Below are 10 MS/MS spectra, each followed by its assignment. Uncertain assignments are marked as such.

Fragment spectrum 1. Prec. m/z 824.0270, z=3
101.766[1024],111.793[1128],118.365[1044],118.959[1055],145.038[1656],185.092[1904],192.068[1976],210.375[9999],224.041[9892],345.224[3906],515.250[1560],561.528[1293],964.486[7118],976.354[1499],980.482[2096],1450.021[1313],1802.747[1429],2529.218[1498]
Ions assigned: 345.224 -> y3 | 976.354 -> b8 | 980.482 -> y8
Assignment: YGHNEMDEPSTTQPM(+15.99)LYDAVR - about even, 50%; alternatively YGHNEM(+15.99)DEPSTTQPMLYDAVR - less likely, 5%; alternatively anything else - about even, 45%
The fragments leave the site open.

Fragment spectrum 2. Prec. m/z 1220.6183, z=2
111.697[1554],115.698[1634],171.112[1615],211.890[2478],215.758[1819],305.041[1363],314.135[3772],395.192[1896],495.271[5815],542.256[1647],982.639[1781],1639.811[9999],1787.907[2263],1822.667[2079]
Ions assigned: 171.112 -> b2 | 314.135 -> int(PDT) | 495.271 -> y4 | 1639.811 -> y14
Assignment: VAAPDTVFPFSQAESVWLPNHK - about even, 60%; alternatively anything else - about even, 40%

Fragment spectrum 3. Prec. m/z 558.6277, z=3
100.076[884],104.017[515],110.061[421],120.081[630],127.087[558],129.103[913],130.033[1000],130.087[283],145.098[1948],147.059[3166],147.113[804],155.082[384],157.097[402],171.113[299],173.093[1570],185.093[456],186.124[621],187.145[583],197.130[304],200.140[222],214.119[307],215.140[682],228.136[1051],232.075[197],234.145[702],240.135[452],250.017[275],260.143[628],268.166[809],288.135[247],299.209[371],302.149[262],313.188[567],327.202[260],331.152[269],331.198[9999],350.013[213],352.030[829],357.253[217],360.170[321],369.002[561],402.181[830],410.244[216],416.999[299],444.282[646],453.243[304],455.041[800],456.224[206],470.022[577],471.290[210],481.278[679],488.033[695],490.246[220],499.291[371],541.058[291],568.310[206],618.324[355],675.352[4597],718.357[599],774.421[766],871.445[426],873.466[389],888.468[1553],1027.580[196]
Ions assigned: 129.103 -> y1-H2O | 130.087 -> y1-NH3 | 145.098 -> a2 | 147.113 -> y1 | 155.082 -> b2-H2O | 157.097 -> y3-H2O²⁺ | 171.113 -> int(LG) | 173.093 -> b2 | 185.093 -> int(PS) | 186.124 -> int(NV-CO) | 187.145 -> int(TL-CO) | 197.130 -> int(TL-H2O) | 200.140 -> int(LN-CO) | 214.119 -> int(NV) | 215.140 -> int(TL) | 228.136 -> int(LN) | 232.075 -> int(GC[+71.0371]) | 234.145 -> y2 | 268.166 -> b3-H2O | 313.188 -> y3-H2O | 327.202 -> int(LNV) | 331.198 -> y3 | 402.181 -> int(C[+71.0371]LN) | 444.282 -> y4 | 481.278 -> b6-H2O | 499.291 -> b6 | 618.324 -> y5 | 675.352 -> y6 | 774.421 -> y7 | 871.445 -> y8-NH3 | 888.468 -> y8
Assignment: ATLGGVC[+71.0371]LNVGC[+71.0371]IPSK - highly likely, 90%
Protein match: Dihydrolipoyl dehydrogenase (pdhD, P21880) | Species: Bacillus subtilis

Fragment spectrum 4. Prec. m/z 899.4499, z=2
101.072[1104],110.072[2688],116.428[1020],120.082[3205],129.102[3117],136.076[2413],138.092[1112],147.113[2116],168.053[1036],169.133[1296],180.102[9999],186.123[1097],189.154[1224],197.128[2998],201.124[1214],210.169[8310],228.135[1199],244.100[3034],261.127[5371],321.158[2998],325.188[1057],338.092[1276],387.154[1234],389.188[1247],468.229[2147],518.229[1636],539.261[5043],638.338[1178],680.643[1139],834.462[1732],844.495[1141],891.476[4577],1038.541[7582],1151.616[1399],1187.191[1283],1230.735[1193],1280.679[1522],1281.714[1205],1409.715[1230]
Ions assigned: 101.072 -> Imm-Q | 120.082 -> Imm-F | 129.102 -> y1-H2O | 147.113 -> y1 | 197.128 -> b2-CH4SO | 261.127 -> b2 | 321.158 -> y2 | 325.188 -> b3-CH4SO | 387.154 -> int(QEE) | 389.188 -> b3 | 468.229 -> y3 | 518.229 -> b4 | 539.261 -> y4 | 638.338 -> y5 | 834.462 -> y7 | 891.476 -> y8 | 1038.541 -> y9 | 1151.616 -> y10 | 1280.679 -> y11 | 1409.715 -> y12
Assignment: LM[+15.9949]QEEIFGPVVAFC[+71.0371]K - highly likely, 90%
Protein match: 1-pyrroline-5-carboxylate dehydrogenase 2 (putC, P94391) | Species: Bacillus subtilis

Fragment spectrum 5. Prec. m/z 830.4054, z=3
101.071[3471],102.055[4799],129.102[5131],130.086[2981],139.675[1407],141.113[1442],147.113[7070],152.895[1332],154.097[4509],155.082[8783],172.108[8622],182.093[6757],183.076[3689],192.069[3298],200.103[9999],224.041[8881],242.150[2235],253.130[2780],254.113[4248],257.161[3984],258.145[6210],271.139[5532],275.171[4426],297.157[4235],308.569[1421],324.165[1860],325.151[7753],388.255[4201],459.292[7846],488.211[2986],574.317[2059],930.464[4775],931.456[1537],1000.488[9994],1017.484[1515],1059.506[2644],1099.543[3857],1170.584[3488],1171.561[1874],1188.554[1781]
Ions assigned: 101.071 -> a1 | 102.055 -> Imm-E | 129.102 -> y1-H2O | 130.086 -> y1-NH3 | 147.113 -> y1 | 172.108 -> a2 | 182.093 -> b2-H2O | 183.076 -> b2-NH3 | 200.103 -> b2 | 242.150 -> int(LQ) | 253.130 -> b3-H2O | 254.113 -> b3-NH3 | 257.161 -> y2-H2O | 258.145 -> y2-NH3 | 271.139 -> b3 | 275.171 -> y2 | 324.165 -> b4-H2O | 325.151 -> b4-NH3 | 388.255 -> y3 | 459.292 -> y4 | 488.211 -> b5-NH3 | 574.317 -> y5 | 930.464 -> y8 | 1000.488 -> b9-NH3 | 1059.506 -> y9 | 1099.543 -> b10-NH3 | 1170.584 -> b11-NH3 | 1188.554 -> y10
Assignment: QAAAYIRNEVANEENNQDALQK - highly likely, 90%
Mods: none | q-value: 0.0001 | Protein match: Large ribosomal subunit protein bL17 (rplQ, P20277) | Species: Bacillus subtilis

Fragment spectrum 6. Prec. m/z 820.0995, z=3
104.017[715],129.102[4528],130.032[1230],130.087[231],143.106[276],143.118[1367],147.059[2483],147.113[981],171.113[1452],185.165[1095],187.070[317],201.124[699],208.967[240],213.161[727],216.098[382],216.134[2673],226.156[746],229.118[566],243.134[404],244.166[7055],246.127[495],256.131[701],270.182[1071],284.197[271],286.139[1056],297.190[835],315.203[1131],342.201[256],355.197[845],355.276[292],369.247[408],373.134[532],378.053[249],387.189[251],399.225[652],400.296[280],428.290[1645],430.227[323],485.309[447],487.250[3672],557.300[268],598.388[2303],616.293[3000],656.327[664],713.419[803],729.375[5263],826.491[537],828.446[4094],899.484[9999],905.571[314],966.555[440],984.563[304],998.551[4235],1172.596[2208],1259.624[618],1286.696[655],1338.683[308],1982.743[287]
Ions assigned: 129.102 -> y1-H2O | 130.087 -> y1-NH3 | 143.118 -> int(IG-CO) | 147.113 -> y1 | 171.113 -> int(IG) | 185.165 -> int(VI-CO) | 187.070 -> int(EG) | 201.124 -> int(ID-CO) | 213.161 -> int(VI) | 216.098 -> int(TN) | 216.134 -> b2 | 226.156 -> y2-H2O | 229.118 -> int(ID) | 243.134 -> int(LE) | 244.166 -> y2 | 270.182 -> int(VIG) | 284.197 -> int(IGI) | 286.139 -> int(GID) | 297.190 -> b3-H2O | 315.203 -> b3 | 342.201 -> int(IDL) | 355.197 -> y3-H2O | 373.134 -> int(EGGE) | 387.189 -> int(DLGT) | 399.225 -> int(IGID) | 428.290 -> b4 | 430.227 -> y4 | 485.309 -> b5 | 487.250 -> y5 | 598.388 -> b6 | 616.293 -> y6 | 713.419 -> b7 | 729.375 -> y7 | 828.446 -> y8 | 899.484 -> y9 | 966.555 -> b10-H2O | 984.563 -> b10 | 998.551 -> y10 | 1172.596 -> y11 | 1259.624 -> y12 | 1286.696 -> b13
Assignment: SKVIGIDLGTTNSC[+71.0371]VAVLEGGEPK - highly likely, 90%
Protein match: Chaperone protein DnaK (dnaK, P17820) | Species: Bacillus subtilis

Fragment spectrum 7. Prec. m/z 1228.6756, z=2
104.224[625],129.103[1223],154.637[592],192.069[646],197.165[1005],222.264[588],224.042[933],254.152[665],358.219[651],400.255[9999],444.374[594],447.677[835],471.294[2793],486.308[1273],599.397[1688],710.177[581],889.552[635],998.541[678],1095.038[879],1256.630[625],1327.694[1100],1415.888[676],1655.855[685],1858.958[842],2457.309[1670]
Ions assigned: 129.103 -> y1-H2O | 254.152 -> int(PGV) | 358.219 -> int(LLM) | 400.255 -> y4 | 471.294 -> y5 | 486.308 -> b4 | 599.397 -> b5 | 1256.630 -> y13 | 1327.694 -> y14 | 1655.855 -> y18
Assignment: KLLMLTTGGTIASVEGENGLAPGVK - highly likely, 90%
Mods: none | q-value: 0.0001 | Protein match: L-asparaginase 1 (ansA, P26900) | Species: Bacillus subtilis

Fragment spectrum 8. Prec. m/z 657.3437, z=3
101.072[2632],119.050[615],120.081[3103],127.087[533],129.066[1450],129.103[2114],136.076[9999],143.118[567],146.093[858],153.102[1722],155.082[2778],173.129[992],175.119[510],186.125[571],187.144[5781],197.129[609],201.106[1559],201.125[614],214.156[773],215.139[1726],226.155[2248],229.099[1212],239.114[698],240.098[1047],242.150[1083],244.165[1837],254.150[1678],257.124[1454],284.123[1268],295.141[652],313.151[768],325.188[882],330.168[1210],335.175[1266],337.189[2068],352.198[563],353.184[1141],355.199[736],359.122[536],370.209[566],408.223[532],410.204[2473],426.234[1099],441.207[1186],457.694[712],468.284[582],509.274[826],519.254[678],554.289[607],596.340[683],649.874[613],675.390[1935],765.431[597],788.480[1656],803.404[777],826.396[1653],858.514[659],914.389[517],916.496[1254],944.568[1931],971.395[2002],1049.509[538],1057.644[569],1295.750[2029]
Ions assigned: 120.081 -> Imm-F | 173.129 -> a2 | 175.119 -> y1 | 201.125 -> b2 | 457.694 -> y7²⁺ | 914.389 -> y7 | 971.395 -> y8
Assignment: SLKLPITFVGPM(+15.99)ENHDR - highly likely, 90%
Mods: oxidation on M12 | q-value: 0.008 | Protein match: Uncharacterized protein YtoQ (ytoQ, O34305) | Species: Bacillus subtilis

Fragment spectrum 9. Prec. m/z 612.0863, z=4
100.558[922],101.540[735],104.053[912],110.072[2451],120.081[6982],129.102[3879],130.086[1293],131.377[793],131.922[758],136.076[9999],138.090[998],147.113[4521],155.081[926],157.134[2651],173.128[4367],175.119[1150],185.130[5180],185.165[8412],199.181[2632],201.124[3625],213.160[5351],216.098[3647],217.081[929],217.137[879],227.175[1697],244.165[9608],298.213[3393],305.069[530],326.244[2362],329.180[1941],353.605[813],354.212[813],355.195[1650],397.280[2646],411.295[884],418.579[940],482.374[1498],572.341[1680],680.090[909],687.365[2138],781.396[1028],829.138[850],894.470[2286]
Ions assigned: 129.102 -> y1-H2O | 130.086 -> y1-NH3 | 136.076 -> Imm-Y | 147.113 -> y1 | 157.134 -> int(LA-CO) | 173.128 -> int(TV-CO) | 185.130 -> int(LA) | 185.165 -> a2 | 199.181 -> int(LL-CO) | 201.124 -> int(TV) | 213.160 -> b2 | 217.081 -> int(DT) | 227.175 -> int(LL) | 244.165 -> y2 | 298.213 -> int(LLA) | 326.244 -> b3 | 329.180 -> int(TVQ) | 354.212 -> y3-H2O | 355.195 -> y3-NH3 | 397.280 -> b4 | 411.295 -> int(LLAL) | 572.341 -> y5 | 687.365 -> y6
Assignment: VLLALIDTGLTREEAYDTVQPK - highly likely, 90%
Mods: none | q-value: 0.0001 | Protein match: Adenylosuccinate lyase (purB, P12047) | Species: Bacillus subtilis

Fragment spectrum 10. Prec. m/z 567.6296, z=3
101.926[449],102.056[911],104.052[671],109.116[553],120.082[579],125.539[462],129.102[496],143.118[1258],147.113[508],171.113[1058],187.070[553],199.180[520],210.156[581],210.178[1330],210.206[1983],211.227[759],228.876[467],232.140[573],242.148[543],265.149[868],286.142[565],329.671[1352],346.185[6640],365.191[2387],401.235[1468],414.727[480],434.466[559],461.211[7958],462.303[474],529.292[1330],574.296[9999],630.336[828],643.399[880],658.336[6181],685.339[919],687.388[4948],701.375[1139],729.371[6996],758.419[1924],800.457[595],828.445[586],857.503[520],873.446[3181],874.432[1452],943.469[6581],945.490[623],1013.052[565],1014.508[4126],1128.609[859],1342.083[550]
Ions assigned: 102.056 -> Imm-E | 104.052 -> Imm-M | 143.118 -> int(AV-CO) | 171.113 -> int(AV) | 187.070 -> int(DA) | 232.140 -> y2 | 242.148 -> int(LQ) | 265.149 -> b4²⁺ | 286.142 -> int(AVD) | 329.671 -> b5²⁺ | 346.185 -> y3 | 365.191 -> b6²⁺ | 401.235 -> b3 | 414.727 -> b7²⁺ | 461.211 -> y4 | 529.292 -> b4 | 574.296 -> y5 | 658.336 -> b5 | 687.388 -> y6 | 701.375 -> a6 | 729.371 -> b6 | 758.419 -> y7 | 828.445 -> b7 | 873.446 -> y8 | 943.469 -> b8 | 1014.508 -> b9
Assignment: RMLQEAVDALIDNGR - almost certain, 99%
Mods: none | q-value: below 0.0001 | Protein match: DNA-directed RNA polymerase subunit beta' (rpoC, P37871) | Species: Bacillus subtilis

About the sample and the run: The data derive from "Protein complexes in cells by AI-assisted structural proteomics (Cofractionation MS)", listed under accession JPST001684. Source species: Bacillus subtilis subsp. subtilis str. 168. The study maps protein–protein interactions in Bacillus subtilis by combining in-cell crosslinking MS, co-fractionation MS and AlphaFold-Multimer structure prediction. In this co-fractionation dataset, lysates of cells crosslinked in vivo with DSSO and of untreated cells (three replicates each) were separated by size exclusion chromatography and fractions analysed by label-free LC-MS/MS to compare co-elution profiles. Digestion enzyme: trypsin. MS/MS acquired on Q Exactive.